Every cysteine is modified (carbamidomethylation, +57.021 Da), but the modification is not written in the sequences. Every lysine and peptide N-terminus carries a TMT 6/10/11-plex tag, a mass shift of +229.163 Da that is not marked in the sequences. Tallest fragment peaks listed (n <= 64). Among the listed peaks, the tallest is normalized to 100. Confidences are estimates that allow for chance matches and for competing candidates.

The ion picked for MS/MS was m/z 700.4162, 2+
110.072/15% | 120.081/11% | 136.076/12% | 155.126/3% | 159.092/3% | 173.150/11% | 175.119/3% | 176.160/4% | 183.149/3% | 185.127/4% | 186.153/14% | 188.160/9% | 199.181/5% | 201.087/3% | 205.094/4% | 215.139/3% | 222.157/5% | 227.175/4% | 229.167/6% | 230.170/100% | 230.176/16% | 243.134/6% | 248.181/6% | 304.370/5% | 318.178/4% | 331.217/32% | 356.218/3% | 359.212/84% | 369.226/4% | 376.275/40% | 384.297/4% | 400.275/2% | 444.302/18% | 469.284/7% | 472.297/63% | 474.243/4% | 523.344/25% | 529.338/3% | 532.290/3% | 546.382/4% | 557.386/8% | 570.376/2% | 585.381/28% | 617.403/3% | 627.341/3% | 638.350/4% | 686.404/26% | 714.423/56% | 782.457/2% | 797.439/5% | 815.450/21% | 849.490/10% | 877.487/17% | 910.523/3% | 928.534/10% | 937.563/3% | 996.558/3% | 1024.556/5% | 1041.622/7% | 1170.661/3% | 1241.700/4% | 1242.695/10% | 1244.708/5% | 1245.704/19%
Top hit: ELIEYFK [secure, 99%]
Modifications: only the fixed ones; Calculated monoisotopic mass: 1398.8164 Da; Precursor mass error: +1.0 ppm; Intensity explained: 74%; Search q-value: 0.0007; Protein: Translation initiation factor eIF2B subunit alpha (EIF2B1, Q14232); Location: 5-11; Protein's organism: Homo sapiens; Observed mass: 1398.818 Da; Order not shown by the fragments: none
Fragment assignments:
- Imm-F, 120.08
- Imm-Y, 136.08
- internal-LI-CO, 199.18
- internal-IE-CO, 215.14
- internal-LI, 227.18
- cleaved tag, 230.17
- internal-IE, 243.13
- a(1), 331.22
- internal-LIE, 356.22
- b(1), 359.21
- y(1), 376.28
- a(2), 444.30
- b(2), 472.30
- y(2), 523.34
- a(3), 557.39
- b(3), 585.38
- y(3), 686.40
- b(4), 714.42
- y(4)-H2O, 797.44
- y(4), 815.45
- a(5), 849.49
- b(5), 877.49
- y(5)-H2O, 910.52
- y(5), 928.53
- a(6), 996.56
- b(6), 1024.56
- y(6), 1041.62

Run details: Source species: Homo sapiens. The sample: run type: fraction series; material: cells; fraction: 5. Enzyme: trypsin. Recorded with HCD fragmentation (instrument: Q Exactive HF).